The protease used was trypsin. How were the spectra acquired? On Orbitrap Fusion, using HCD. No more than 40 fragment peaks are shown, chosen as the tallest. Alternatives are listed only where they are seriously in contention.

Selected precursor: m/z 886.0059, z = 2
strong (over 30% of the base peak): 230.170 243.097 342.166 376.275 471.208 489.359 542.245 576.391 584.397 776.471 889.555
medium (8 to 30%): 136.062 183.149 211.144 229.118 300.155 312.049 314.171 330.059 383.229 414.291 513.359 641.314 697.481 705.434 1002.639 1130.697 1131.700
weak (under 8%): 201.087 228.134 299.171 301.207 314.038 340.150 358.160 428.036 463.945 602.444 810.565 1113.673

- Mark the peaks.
  376.275 y1
489.359 y2
576.391 y3
705.434 y4
776.471 y5
889.555 y6
1002.639 y7
1130.697 y8
243.097 b2
342.166 b3
471.208 b4
542.245 b5
641.314 b6
1113.673 y8-NH3
314.171 a3
201.087 internal-EA
228.134 internal-VQ
229.118 internal-EV
299.171 internal-AVQ
300.155 internal-VEA
340.150 internal-EVE-H2O
358.160 internal-EVE
230.170 intact tag
1131.700 y8 13C

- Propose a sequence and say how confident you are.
  [+42.0106]-AEVEAVQIIAESLK[+229.1629] - 0.99